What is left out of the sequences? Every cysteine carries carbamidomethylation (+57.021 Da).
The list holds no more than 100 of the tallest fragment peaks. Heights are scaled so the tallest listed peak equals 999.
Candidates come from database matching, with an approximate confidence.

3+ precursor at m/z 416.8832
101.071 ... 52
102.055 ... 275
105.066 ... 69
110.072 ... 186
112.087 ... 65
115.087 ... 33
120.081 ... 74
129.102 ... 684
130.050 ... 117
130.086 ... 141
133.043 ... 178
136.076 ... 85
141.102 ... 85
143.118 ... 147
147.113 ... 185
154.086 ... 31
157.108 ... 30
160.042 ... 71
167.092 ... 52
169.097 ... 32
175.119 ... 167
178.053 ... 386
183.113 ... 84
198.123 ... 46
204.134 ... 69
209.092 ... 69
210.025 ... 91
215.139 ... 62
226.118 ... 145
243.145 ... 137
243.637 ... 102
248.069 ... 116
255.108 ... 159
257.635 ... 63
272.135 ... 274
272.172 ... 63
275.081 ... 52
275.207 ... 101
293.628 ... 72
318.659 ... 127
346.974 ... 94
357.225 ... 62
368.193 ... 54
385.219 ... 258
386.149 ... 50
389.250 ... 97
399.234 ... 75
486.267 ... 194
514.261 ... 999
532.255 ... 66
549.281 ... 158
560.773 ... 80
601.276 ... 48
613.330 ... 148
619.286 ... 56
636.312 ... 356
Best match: DRIEVSCNKK (almost certain)
Modified residues: only the fixed ones | Chemical formula: C50H89N17O18S | Error: -1.2 ppm | Bonds covered: 8 of 9 | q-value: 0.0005
Identified fragments: 102.055: Imm-E, 112.087: Imm-R-NH3, 129.102: y1-H2O, 130.086: y1-NH3, 133.043: Imm-C(cam), 147.113: y1, 243.145: NK internal, 248.069: SC internal, 255.108: b2-NH3, 257.635: b4^2, 272.135: b2, 275.081: CN internal, 275.207: y2, 318.659: y5^2, 357.225: a3, 368.193: y6^2, 385.219: b3, 389.250: y3, 399.234: RIE internal, 486.267: a4, 514.261: b4, 532.255: y4-NH3, 549.281: y4, 613.330: b5, 619.286: y5-NH3, 636.312: y5

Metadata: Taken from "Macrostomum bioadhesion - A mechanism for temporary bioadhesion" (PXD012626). Organism(s): Macrostomum lignano. The study identifies the proteins behind temporary adhesion in the flatworm Macrostomum lignano. Adhesive footprints from intact and tail-amputated worms, deglycosylated tail tissue, and lectin PNA pull-downs with blocked-lectin controls were analysed by LC-MS/MS after digestion with different proteases. Sample conditions: strain: DV1; material: adhesive footprints. Proteolysis was carried out with trypsin. Instrument used: Q Exactive. Fragmentation used: HCD.